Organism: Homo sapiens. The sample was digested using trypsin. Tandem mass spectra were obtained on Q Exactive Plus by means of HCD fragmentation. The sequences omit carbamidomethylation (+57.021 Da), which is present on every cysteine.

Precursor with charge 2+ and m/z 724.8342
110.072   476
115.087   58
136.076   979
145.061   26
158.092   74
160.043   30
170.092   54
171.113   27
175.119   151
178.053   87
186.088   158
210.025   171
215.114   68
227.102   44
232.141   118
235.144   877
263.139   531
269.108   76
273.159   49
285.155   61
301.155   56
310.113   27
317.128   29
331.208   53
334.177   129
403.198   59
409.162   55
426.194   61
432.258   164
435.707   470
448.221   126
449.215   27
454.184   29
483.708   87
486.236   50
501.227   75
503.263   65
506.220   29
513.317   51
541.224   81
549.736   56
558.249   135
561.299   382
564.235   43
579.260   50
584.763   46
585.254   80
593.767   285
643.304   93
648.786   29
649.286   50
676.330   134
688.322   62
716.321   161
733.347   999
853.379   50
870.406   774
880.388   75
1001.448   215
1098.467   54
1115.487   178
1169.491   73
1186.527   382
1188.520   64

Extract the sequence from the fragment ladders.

At charge 2+, a precursor m/z of 724.8342 gives a neutral mass of 1447.654 Da.

y ladder, read from the C-terminal end, beginning with water plus a proton (19.018):
y1 175.119: +156.101 = R
y2 232.141: +57.022 = G
y3 331.208: +99.067 = V
y4 432.258: +101.050 = T
y5 561.299: +129.041 = E
y6 676.330: +115.031 = D
y7 733.347: +57.017 = G
y8 870.406: +137.059 = H
y9 1001.448: +131.042 = M
y10 1115.487: +114.039 = N
y11 1186.527: +71.040 = A
From the last y ion to the intact peptide (MH+): 262.13 = a gap (could be V + Y, in either order)

b series, read from the N-terminus, beginning at a proton (1.007):
b2 263.139: +262.132 = a gap (could be V + Y, in either order)
b3 334.177: +71.038 = A
b4 448.221: +114.044 = N
b5 579.260: +131.039 = M
b6 716.321: +137.061 = H

These steps get as far as (262.132 Da)ANMHGDETVGR, leaving the gaps open.

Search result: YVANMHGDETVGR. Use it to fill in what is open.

262.132 Da is YV, whose residues add up to 262.132.
Whole peptide: calculated 1447.651 Da, measured 1447.654.

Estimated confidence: very high
Marked peaks: 175.119 = y1, 232.141 = y2, 331.208 = y3, 432.258 = y4, 561.299 = y5, 676.330 = y6, 733.347 = y7, 870.406 = y8, 435.707 = y8^2, 1001.448 = y9, 501.227 = y9^2, 1115.487 = y10, 558.249 = y10^2, 1186.527 = y11, 593.767 = y11^2, 643.304 = y12^2, 263.139 = b2, 334.177 = b3, 448.221 = b4, 579.260 = b5, 716.321 = b6, 158.092 = y1-17, 215.114 = y2-17, 853.379 = y8-17, 1098.467 = y10-17, 549.736 = y10-17^2, 1169.491 = y11-17, 584.763 = y11-18^2, 585.254 = y11-17^2, 235.144 = a2, 688.322 = a6, 171.113 = internal VA, 186.088 = internal AN, 269.108 = internal MH, 285.155 = internal VAN, 310.113 = internal HGD, 317.128 = internal ANM, 454.184 = internal ANMH, 110.072 = imm(H), 136.076 = imm(Y)